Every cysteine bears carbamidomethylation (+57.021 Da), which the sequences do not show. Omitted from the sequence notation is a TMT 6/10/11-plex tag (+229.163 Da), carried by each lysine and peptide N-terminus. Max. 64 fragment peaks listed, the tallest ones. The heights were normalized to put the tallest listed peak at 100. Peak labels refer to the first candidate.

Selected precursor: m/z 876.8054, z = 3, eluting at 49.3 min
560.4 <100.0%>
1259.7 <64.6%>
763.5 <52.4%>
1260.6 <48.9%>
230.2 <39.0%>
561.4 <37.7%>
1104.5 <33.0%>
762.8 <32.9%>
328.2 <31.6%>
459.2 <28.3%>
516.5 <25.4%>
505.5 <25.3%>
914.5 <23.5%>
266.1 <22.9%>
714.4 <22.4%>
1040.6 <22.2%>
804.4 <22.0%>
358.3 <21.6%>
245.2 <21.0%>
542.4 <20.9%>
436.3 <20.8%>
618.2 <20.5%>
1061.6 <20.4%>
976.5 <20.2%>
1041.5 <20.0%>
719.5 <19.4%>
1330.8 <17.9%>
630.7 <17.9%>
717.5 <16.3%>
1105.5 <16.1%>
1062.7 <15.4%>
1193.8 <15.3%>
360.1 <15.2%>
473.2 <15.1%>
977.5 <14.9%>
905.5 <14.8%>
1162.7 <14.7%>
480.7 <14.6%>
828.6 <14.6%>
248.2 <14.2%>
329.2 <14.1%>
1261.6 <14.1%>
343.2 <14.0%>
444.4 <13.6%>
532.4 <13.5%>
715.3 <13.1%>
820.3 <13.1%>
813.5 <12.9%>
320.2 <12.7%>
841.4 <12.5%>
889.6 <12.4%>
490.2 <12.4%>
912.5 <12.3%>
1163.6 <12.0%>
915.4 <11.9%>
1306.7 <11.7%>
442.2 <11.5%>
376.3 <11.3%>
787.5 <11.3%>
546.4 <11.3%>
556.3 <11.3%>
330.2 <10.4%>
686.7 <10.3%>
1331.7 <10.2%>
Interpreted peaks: 230.2 -> b2++; 358.3 -> b1+; 360.1 -> y3+; 442.2 -> b2-NH3+; 459.2 -> b2+; 473.2 -> y4+; 560.4 -> b3+; 561.4 -> b3+ 13C; 714.4 -> y6+; 715.3 -> y6+ 13C; 762.8 -> y14++; 804.4 -> b5+; 905.5 -> b6+; 914.5 -> y8+; 915.4 -> y8+ 13C; 976.5 -> b7+; 977.5 -> b7+ 13C; 1061.6 -> y9+; 1062.7 -> y9+ 13C; 1104.5 -> b8+; 1105.5 -> b8+ 13C; 1162.7 -> y10+; 1259.7 -> y11+; 1260.6 -> y11+ 13C; 1330.8 -> y12+; 1331.7 -> y12+ 13C
Putative peptide: QTTPM[+15.9949]TAQPPAPTFSLLQIGQR
Confidence: 0.99
Close rivals: none
PTMs: oxidation on M5
Bonds covered: 15 of 21
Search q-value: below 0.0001

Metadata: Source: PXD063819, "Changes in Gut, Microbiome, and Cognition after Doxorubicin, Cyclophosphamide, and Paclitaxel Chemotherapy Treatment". The sample under study is from Mus musculus. Mice were treated with chemotherapy (doxorubicin, cyclophosphamide and paclitaxel) to relate intestinal inflammation, gut microbiome changes and cognitive changes. Proteins were quantified in one TMT multiplex combining treated and control samples, split into basic-pH super-fractions. The digest was prepared with trypsin. The instrument was Orbitrap Eclipse. The fragment scans are low resolution (about ±0.5 m/z).